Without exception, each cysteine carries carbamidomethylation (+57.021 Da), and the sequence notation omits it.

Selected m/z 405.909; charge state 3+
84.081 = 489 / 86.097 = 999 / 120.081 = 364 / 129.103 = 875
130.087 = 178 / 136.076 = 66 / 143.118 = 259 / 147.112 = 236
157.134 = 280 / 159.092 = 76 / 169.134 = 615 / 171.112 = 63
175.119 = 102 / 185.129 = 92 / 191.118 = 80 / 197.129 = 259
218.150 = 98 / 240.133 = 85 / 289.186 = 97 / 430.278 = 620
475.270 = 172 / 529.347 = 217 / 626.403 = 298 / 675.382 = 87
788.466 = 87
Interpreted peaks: 84.081 = Imm-K-NH3, 86.097 = Imm-L/I, 129.103 = y(1)-H2O+, 130.087 = y(1)-NH3+, 143.118 = a(2)+, 147.112 = y(1)+, 159.092 = Imm-W, 171.112 = b(2)+, 218.150 = y(2)+, 289.186 = y(3)+, 475.270 = y(4)+, 675.382 = y(6)+, 788.466 = y(7)+
Best match: VAEKLTVWAAK
P(correct): 0.99
Modifications: none | Calculated mass: 1214.7023 Da | Bond coverage: 7 of 10 | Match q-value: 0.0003

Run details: The biological source of the sample is Microbacterium sp. Sample details: strain: HG3. Protease used: trypsin. Mass spectrometer: Q Exactive HF.